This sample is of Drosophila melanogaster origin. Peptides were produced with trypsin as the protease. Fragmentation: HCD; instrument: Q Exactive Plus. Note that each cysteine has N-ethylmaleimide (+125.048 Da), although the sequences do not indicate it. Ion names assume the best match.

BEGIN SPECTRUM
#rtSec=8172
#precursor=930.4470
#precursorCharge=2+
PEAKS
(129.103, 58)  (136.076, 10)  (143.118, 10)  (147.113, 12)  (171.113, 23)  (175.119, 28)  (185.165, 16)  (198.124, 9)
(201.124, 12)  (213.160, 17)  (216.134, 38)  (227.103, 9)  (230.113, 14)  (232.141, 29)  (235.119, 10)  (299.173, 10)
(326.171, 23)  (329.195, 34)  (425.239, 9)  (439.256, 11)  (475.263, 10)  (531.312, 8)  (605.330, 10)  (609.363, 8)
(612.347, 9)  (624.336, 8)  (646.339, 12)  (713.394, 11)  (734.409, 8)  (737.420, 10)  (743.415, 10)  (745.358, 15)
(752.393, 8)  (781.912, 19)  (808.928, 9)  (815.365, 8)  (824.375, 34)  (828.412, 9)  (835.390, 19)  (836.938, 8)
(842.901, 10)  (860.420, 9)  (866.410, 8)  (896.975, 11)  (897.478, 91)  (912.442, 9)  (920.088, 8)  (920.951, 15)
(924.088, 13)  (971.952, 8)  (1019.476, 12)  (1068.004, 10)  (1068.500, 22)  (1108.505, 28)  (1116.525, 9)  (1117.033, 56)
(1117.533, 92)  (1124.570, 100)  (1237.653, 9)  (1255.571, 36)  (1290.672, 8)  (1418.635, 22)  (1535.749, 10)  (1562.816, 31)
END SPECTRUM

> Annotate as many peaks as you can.
175.12 y1; 232.14 y2; 475.26 y4; 835.39 y8; 1108.51 y10; 1255.57 y11; 1418.64 y12; 824.38 y14²⁺; 213.16 b2; 605.33 b5; 752.39 b6; 815.37 y14-H2O²⁺; 425.24 b4-NH3; 185.17 a2; 136.08 imm Y

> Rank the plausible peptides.
LVTQYFSWSGTDKDGR
Match probability: 0.99

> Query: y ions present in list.
y1, y2, y4, y8, y10, y11, y12 and y14.

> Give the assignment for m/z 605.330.
m/z 605.330 is identified as b5, representing the first 5 residues (LVTQY), charge 1+.

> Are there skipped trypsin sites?
1 (after K13).

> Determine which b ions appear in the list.
b2, b5 and b6.